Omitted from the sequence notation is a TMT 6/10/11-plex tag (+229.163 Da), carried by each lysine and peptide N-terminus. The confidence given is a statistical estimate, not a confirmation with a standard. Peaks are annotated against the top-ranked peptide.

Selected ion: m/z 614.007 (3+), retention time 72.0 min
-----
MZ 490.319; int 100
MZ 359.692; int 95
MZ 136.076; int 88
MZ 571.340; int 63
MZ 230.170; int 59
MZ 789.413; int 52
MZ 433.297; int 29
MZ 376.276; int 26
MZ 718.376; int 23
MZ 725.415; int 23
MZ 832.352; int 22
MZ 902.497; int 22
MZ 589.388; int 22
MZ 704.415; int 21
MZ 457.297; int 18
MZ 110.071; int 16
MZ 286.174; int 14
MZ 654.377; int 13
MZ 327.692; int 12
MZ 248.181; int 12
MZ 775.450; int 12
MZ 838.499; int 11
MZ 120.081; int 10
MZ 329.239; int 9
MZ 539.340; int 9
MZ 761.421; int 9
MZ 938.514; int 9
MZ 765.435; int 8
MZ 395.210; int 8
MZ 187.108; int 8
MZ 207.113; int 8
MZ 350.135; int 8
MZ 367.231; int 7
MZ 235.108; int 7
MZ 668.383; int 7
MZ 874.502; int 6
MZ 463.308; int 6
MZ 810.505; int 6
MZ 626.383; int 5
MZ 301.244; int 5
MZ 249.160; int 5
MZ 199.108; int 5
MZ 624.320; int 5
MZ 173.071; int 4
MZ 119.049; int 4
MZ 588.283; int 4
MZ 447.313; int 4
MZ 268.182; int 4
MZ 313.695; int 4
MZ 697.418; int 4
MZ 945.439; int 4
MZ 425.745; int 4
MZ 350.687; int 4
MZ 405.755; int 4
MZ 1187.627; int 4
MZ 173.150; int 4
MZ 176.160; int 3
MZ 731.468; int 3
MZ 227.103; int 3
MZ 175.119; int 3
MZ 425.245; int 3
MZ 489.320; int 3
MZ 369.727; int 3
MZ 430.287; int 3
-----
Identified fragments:
mz,ion
376.28,y1
433.30,y2
490.32,y3
589.39,y4
704.42,y5
775.45,y6
938.51,y7
329.24,b1
457.30,b2
571.34,b3
718.38,b4
789.41,b5
902.50,b6
654.38,b4-CH4SO
725.42,b5-CH4SO
838.50,b6-CH4SO
1187.63,b9-CH4SO
301.24,a1
761.42,a5
874.50,a6
207.11,int(YA-CO)
235.11,int(YA)
350.14,int(YAD)
136.08,imm(Y)
230.17,whole tag
Putative peptide: VQNM(+15.99)ALYADVGGK, 99%
PTMs: oxidation on M4
Molecular formula: C75[13C]8H136N18[15N]2O24S
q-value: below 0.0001
Species: Homo sapiens
Neutral mass: 1838.999 Da
Order not shown by the fragments: none

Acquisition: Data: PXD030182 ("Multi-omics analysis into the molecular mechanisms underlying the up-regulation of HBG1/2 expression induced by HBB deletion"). Material from Homo sapiens was analysed. Experimental condition: strain: HUDEP2; material: cells; mixed conditions: wild type and HBB knockout. Digestion enzyme: trypsin. Instrument: LTQ Orbitrap; fragmentation: HCD.